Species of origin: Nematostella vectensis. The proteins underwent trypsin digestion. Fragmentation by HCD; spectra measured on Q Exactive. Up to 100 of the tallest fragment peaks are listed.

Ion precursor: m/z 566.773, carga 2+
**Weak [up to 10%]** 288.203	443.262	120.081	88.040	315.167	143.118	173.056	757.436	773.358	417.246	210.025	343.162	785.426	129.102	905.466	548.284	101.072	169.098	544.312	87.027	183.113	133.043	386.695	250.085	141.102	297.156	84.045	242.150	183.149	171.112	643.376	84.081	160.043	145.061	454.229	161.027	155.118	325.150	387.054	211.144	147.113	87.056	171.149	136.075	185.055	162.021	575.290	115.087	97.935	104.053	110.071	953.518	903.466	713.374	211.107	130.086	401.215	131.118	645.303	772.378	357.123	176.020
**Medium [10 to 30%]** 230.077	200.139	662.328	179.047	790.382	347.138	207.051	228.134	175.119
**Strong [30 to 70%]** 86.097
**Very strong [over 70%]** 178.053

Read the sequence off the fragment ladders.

With a charge of 2+, the precursor at m/z 566.773 amounts to 1131.531 Da as a neutral molecule.

Reading from the C-terminal end, the y series starts at water plus a proton (19.018):
y1 175.119: +156.101 = R
y2 288.203: +113.084 = L/I
y3 417.246: +129.043 = E
y4 548.284: +131.038 = M
y5 662.328: +114.044 = N
y6 790.382: +128.054 = Q
y7 903.466: +113.084 = L/I
Remainder from the last y ion to MH+: 229.07 = possibly D + N

In the b series, reading runs from the N-terminus and begins at a proton (1.007):
b2 173.056: +172.049 = possibly D + G
b3 230.077: +57.021 = G
b4 343.162: +113.085 = L/I

Putting the steps together: [172.049]GLQNMELR. This is not a full sequence. I and L are not distinguished.

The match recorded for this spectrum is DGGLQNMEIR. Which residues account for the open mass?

The gap of 172.049 is DG, calculated 172.048.
Whole peptide: calculated 1131.534 Da, measured 1131.531.

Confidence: 0.99
Peak labels: Imm-E-18 = 84.045; Imm-L/I = 86.097; Imm-N = 87.056; a1 = 88.040; Imm-Q = 101.072; Imm-M = 104.053; a2 = 145.061; b2 = 173.056; y1 = 175.119; int. GGL = 228.134; b3 = 230.077; y2 = 288.203; a4 = 315.167; b4-18 = 325.150; b4 = 343.162; y6-18(2+) = 386.695; y3 = 417.246; y4 = 548.284; y5-17 = 645.303; y5 = 662.328; y6-18 = 772.378; y6-17 = 773.358; y6 = 790.382; y7 = 903.466